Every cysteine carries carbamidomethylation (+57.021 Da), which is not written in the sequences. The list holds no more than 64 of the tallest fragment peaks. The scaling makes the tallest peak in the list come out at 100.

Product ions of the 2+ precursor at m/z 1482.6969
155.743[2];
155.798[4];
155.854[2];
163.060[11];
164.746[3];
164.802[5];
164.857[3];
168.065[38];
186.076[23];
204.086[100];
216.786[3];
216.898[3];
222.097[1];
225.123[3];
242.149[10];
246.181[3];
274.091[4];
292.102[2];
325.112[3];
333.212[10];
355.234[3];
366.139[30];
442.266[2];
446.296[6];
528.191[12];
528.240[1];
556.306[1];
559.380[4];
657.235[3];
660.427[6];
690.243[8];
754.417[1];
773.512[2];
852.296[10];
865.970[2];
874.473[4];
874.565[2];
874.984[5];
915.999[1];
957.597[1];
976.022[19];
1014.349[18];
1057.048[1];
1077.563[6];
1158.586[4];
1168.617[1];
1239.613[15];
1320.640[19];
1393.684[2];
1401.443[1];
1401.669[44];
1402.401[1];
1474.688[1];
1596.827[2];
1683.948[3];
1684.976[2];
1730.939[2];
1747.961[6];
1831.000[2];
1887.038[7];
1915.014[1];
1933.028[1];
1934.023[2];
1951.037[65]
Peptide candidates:
#1 LQLSNGNM(+15.99)TLTLLSVK, glycosylated (about 1216 Da of glycan, composition uncertain)	highly likely, 90%
Observed mass: 2963.379 Da
Peak assignments: 168.065 HexNAc-2H2O; 186.076 HexNAc-H2O; 204.086 HexNAc; 225.123 b2-NH3; 242.149 b2; 246.181 y2; 333.212 y3; 355.234 b3; 366.139 HexHexNAc; 442.266 b4; 446.296 y4; 528.191 Hex2HexNAc; 556.306 b5; 559.380 y5; 660.427 y6; 773.512 y7; 874.565 y8; 957.597 y9-CH4SO; 976.022 Y1++; 1077.563 Y2++; 1158.586 Y3++; 1239.613 Y4++; 1320.640 Y5++; 1747.961 Y0; 1951.037 Y1

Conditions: The protease used was trypsin. Fragmentation by HCD.